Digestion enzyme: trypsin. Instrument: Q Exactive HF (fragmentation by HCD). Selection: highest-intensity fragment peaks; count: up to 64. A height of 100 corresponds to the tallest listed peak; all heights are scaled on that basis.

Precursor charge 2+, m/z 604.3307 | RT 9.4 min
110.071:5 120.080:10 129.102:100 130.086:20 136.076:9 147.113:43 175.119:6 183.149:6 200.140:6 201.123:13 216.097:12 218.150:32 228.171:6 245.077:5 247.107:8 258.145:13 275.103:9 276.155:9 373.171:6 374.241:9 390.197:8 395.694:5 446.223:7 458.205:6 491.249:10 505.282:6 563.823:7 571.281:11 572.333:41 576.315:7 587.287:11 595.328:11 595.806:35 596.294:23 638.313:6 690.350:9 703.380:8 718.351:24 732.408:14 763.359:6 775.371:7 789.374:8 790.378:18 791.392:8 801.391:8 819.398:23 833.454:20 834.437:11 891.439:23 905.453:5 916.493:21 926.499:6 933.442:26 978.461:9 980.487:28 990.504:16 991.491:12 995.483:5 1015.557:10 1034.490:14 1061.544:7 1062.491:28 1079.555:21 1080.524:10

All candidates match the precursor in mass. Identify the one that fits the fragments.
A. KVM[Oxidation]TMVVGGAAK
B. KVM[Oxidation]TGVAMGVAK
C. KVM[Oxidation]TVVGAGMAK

Option B. Tally of matched b and y ions: 9 for A, 15 for B and 9 for C.

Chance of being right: 99%
Assigned peaks:
129.10 y1-H2O
130.09 y1-NH3
147.11 y1
200.14 y2-H2O
201.12 y2-NH3
218.15 y2
228.17 b2
258.15 int TGV
374.24 y4
446.22 b9²⁺
505.28 y5
572.33 precursor-CH4SO²⁺
576.32 y6
595.33 precursor-H2O²⁺
703.38 b7
732.41 y8
833.45 y9
891.44 b9
916.49 y10-CH4SO
980.49 y10
990.50 b10
1015.56 y11-CH4SO
1061.54 b11
1079.56 y11
Likely also present: GRDELFTNEK, charge 2, m/z 604.80; its peaks: y2 276.16, y3 390.20, b5 571.28, y5 638.31, b6 718.35, b7 819.40, b8 933.44, b9 1062.49